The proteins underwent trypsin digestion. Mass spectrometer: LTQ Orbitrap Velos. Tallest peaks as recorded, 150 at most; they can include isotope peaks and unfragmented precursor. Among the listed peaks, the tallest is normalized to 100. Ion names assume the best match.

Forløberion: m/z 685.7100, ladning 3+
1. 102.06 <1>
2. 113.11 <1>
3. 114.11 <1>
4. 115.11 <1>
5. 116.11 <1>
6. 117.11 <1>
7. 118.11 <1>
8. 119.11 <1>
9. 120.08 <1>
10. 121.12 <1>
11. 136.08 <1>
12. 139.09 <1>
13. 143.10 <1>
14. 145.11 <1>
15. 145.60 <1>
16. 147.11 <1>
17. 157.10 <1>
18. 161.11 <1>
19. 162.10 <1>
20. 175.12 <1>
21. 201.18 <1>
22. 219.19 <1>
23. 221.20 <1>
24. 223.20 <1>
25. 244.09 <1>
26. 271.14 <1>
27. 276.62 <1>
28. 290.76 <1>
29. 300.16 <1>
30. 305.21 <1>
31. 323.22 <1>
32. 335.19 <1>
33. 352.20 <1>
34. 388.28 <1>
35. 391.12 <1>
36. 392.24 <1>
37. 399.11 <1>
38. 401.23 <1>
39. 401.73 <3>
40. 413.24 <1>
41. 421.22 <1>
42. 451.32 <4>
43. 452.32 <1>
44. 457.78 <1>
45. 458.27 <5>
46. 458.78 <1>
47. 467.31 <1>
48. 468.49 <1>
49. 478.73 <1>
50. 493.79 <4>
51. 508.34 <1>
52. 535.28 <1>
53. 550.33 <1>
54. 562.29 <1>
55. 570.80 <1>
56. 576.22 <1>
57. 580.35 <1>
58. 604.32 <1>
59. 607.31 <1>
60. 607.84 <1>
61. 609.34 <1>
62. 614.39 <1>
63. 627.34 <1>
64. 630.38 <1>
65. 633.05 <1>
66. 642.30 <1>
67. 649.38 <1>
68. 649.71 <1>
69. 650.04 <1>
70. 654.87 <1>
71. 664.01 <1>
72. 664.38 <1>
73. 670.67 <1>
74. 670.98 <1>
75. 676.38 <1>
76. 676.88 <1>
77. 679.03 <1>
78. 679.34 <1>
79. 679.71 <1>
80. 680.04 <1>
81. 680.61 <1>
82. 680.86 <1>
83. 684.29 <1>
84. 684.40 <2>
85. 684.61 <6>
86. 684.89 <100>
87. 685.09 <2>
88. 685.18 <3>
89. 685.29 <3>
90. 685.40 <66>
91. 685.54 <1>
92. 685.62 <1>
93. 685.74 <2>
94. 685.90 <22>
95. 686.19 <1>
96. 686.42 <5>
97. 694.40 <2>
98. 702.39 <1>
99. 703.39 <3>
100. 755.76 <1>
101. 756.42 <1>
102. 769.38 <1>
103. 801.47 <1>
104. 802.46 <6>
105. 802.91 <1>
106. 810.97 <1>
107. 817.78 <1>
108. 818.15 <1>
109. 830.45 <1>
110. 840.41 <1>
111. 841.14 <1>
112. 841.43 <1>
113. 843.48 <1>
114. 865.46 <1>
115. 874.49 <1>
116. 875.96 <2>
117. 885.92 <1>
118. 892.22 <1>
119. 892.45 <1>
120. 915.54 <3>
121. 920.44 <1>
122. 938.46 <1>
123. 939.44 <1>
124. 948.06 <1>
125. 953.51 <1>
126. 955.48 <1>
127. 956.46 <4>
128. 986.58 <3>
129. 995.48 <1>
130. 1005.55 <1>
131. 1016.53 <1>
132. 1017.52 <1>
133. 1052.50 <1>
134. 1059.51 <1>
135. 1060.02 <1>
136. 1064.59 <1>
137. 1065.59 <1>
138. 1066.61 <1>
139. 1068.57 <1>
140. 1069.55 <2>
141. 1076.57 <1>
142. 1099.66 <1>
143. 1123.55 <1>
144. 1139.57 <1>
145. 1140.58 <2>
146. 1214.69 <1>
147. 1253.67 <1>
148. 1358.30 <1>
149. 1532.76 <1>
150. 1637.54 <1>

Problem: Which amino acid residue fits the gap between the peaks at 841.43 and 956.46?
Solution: The match is aspartate (D): gap 115.03, residue mass 115.03.

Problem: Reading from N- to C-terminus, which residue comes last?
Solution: Lysine, K.

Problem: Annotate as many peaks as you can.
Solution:
immonium E: 102.06
tag reporter: 113.11
tag reporter: 114.11
tag reporter: 115.11
tag reporter: 116.11
tag reporter: 117.11
tag reporter: 118.11
tag reporter: 119.11
tag reporter: 121.12
internal-ALD: 300.16
b1: 392.24
internal-IALD: 413.24
y4++: 421.22
y1: 451.32
y5++: 478.73
y6++: 535.28
y7++: 570.80
y2: 580.35
b3: 604.32
y8++: 627.34
parent-H2O+++: 679.71
parent-H2O+++ iso1: 680.04
y3: 694.40
b4: 703.39
b5: 802.46
y4: 841.43
b6: 915.54
y5-H2O: 938.46
y5-NH3: 939.44
y5: 956.46
b7: 986.58
y6: 1069.55
b8: 1099.66
y7-NH3: 1123.55
y7: 1140.58
b9: 1214.69
y8: 1253.67

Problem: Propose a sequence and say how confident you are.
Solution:
1) [+304.2054]-SPDVVIALDM[+15.9949]NEK[+304.2054] (0.99)